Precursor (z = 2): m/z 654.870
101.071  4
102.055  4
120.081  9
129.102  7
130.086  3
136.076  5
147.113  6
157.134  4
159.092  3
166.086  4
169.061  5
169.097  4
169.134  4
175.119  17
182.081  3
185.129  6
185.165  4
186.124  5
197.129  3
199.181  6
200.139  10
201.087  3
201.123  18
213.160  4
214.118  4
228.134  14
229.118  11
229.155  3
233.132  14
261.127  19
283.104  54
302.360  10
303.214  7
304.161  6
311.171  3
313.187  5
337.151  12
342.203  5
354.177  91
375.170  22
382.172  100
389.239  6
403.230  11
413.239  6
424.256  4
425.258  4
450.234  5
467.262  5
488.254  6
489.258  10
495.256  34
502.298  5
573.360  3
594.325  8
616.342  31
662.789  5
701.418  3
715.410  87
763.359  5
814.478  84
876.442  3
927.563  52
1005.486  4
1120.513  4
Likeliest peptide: [Gln->pyro-Glu]-QGNVLVVNVVER
Probability correct: 0.99
Explained intensity: 72%
Bonds covered: 10 of 11
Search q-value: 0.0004
Measured neutral mass: 1307.725 Da
Peak assignments: [(382.172, "b4+"), (354.177, "a4+"), (715.410, "y6+"), (814.478, "y7+"), (283.104, "b3+"), (927.563, "y8+"), (495.256, "b5+"), (616.342, "y5+"), (201.123, "internal VE-CO"), (175.119, "y1+"), (229.118, "internal VE"), (403.230, "y3+"), (594.325, "b6+"), (304.161, "y2+"), (313.187, "internal VVN"), (502.298, "y4+"), (186.124, "internal NV-CO"), (467.262, "a5+"), (169.061, "b2+"), (101.071, "immonium Q"), (185.165, "internal VL-CO"), (102.055, "immonium E"), (214.118, "internal NV"), (213.160, "internal VL")]

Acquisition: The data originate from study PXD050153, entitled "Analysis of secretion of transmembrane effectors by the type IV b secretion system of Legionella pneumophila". The sample was prepared from Legionella pneumophila. Peptides were produced with trypsin as the protease. Recorded with HCD fragmentation (instrument: Q Exactive).